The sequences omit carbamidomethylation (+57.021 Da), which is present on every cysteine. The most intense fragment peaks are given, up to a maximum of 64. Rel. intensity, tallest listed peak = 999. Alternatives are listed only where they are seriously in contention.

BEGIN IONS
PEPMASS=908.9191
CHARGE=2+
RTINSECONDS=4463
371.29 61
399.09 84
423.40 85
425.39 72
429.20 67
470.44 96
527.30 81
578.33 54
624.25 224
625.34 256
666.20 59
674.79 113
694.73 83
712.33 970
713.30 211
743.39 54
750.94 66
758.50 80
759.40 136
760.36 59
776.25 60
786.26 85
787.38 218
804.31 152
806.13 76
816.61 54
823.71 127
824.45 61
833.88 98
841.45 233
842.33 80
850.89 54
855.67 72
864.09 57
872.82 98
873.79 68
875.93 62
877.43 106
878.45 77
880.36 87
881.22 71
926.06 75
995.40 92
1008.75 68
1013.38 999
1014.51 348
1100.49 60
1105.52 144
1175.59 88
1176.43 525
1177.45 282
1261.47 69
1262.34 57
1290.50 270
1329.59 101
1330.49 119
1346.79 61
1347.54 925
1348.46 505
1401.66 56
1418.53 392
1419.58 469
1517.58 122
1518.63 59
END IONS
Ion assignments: 423.40 y3; 625.34 y5; 712.33 y6; 841.45 y7; 1013.38 y9; 1176.43 y10; 1290.50 y11; 1347.54 y12; 674.79 y12++; 1418.53 y13; 1517.58 y14; 759.40 y14++; 823.71 y15++; 399.09 b4; 527.30 b6; 804.31 b8; 1105.52 b11; 880.36 y8-H2O; 995.40 y9-H2O; 1329.59 y12-H2O; 1330.49 y12-NH3; 1401.66 y13-NH3; 624.25 b7-NH3; 786.26 b8-H2O; 787.38 b8-NH3; 1261.47 b13-H2O; 371.29 a4; 776.25 a8; 713.30 y6 isotope; 842.33 y7 isotope; 1014.51 y9 isotope; 1177.45 y10 isotope; 1262.34 b13-H2O isotope; 1348.46 y12 isotope; 1518.63 y14 isotope
Peptide: AVEVAGNYDGESSDELR[+6.0201] - 0.99
Modifications: a heavy SILAC label on R17 | Monoisotopic mass: 1815.8218 Da | Mass error: +1.0 ppm | Explained intensity: 77% | Bonds covered: 11 of 16 | Protein match: Serine-protein kinase ATM (ATM, Q13315) | Precursor neutral mass: 1815.824 Da

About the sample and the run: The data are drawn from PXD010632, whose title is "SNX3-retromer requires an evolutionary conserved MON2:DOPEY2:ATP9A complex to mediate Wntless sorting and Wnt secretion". The material is from Homo sapiens. Sample conditions: strain: RPE-1; material: cell lysate; extract: GFP nanotrap immunoprecipitation; silac channels: GFP (light), GFP-SNX3 (medium), GFP-SNX12 (heavy). Peptides were generated by digestion with trypsin. Fragmentation was carried out by CID, with LTQ Orbitrap Velos as the instrument. Low-resolution MS/MS; allow 0.5 m/z on fragment masses.